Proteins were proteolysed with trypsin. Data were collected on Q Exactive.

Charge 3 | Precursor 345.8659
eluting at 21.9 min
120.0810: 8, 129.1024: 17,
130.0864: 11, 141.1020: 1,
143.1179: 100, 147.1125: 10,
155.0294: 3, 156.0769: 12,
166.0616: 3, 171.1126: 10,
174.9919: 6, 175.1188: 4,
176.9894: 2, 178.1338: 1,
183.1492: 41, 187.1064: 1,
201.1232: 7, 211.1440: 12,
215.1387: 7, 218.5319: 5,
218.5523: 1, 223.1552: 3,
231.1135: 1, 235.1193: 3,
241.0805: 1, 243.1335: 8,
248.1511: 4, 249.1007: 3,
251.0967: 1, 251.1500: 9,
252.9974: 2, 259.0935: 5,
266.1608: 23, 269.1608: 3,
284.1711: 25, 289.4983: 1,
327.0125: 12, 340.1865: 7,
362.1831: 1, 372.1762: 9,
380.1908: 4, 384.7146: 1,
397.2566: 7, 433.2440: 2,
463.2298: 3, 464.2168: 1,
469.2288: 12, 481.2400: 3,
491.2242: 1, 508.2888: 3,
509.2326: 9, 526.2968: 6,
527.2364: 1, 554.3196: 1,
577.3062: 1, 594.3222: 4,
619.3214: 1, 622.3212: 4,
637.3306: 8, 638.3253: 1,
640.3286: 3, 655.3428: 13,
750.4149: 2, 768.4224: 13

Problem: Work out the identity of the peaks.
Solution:
147.1125 y(1) +K
284.1711 y(2) +H
397.2566 y(3) +I
526.2968 y(4) +E
655.3428 y(5) +E
768.4224 y(6) +L
384.7146 y(6)²⁺
433.2440 y(7)²⁺ +P
171.1126 b(2) +GI
129.1024 y(1)-H2O
130.0864 y(1)-NH3
266.1608 y(2)-H2O
508.2888 y(4)-H2O
637.3306 y(5)-H2O
750.4149 y(6)-H2O
143.1179 a(2)
340.1865 p-NH3³⁺
183.1492 internal-IP-CO
211.1440 internal-IP
215.1387 internal-LE-CO
223.1552 internal-IH-CO
241.0805 internal-EE-H2O
243.1335 internal-LE
251.1500 internal-IH
259.0935 internal-EE
362.1831 internal-EIH-H2O
372.1762 internal-LEE
380.1908 internal-EIH
469.2288 internal-PLEE
509.2326 internal-EEIH

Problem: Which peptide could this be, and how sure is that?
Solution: GIPLEEIHK (almost certain)

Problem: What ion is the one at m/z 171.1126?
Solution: The peak at m/z 171.1126 is the ion b(2), which here means the first 2 residues (GI), charge 1+.

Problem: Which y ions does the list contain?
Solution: y1, y2, y3, y4, y5, y6 and y7.

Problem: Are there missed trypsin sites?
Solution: No, none.